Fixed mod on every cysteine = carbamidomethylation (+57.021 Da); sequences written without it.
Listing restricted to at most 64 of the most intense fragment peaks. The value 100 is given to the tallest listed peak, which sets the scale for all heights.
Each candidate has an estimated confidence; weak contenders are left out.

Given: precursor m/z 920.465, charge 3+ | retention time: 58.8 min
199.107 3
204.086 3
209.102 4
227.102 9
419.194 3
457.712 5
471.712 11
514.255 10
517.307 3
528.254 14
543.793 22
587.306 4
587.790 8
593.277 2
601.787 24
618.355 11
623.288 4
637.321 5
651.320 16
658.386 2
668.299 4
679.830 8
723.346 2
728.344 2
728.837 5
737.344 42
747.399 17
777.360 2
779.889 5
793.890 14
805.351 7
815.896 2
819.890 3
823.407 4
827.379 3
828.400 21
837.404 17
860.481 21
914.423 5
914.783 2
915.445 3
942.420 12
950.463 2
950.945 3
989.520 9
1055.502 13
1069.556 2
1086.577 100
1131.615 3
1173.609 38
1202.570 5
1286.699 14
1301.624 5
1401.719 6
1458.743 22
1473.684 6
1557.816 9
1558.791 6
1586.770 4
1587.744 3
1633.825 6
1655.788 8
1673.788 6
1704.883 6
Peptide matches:
1) LDTSNHHHIFVGDLSPEIETQTLR (0.99)
Calculated monoisotopic mass: 2758.3675 Da | Protein: RRM domain-containing protein (A0A7M7T9T2) | Location: 92-115 | Species: Nasonia vitripennis | Precursor neutral mass: 2758.373 Da
Fragment assignments:
| m/z | ion |
|---|---|
| 1086.577 | y9 |
| 737.344 | b13++ |
| 1173.609 | y10 |
| 601.787 | b10++ |
| 543.793 | y9++ |
| 1458.743 | y13 |
| 860.481 | y7 |
| 828.400 | b15-H2O++ |
| 747.399 | y6 |
| 837.404 | b15++ |
| 651.320 | b11++ |
| 1286.699 | y11 |
| 793.890 | b14++ |
| 528.254 | b9++ |
| 1055.502 | b9 |
| 942.420 | b8 |
| 471.712 | b8++ |
| 618.355 | y5 |
| 989.520 | y8 |
| 227.102 | int PE |
| 1557.816 | y14 |
| 1655.788 | b15-H2O |
| 679.830 | b12++ |
| 805.351 | b7 |
| 1673.788 | b15 |
| 1704.883 | y15 |
| 1473.684 | b13 |
| 1401.719 | y12 |
| 1202.570 | b10 |
| 914.423 | a8 |
| 728.837 | b13-NH3++ |
| 587.306 | y10++ |
| 668.299 | b6 |
| 1586.770 | b14 |
| 199.107 | int PE-CO |
| 517.307 | y4 |
| 419.194 | int FVGD |
| 777.360 | a7 |
| 914.783 | precursor-NH3+++ |
| 593.277 | b10-NH3++ |
| 728.344 | b13-H2O++ |
| 1069.556 | y9-NH3 |

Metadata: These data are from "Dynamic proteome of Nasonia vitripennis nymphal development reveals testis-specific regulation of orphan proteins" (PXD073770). The material is from Nasonia vitripennis. Protease: trypsin. Data were collected on Q Exactive HF.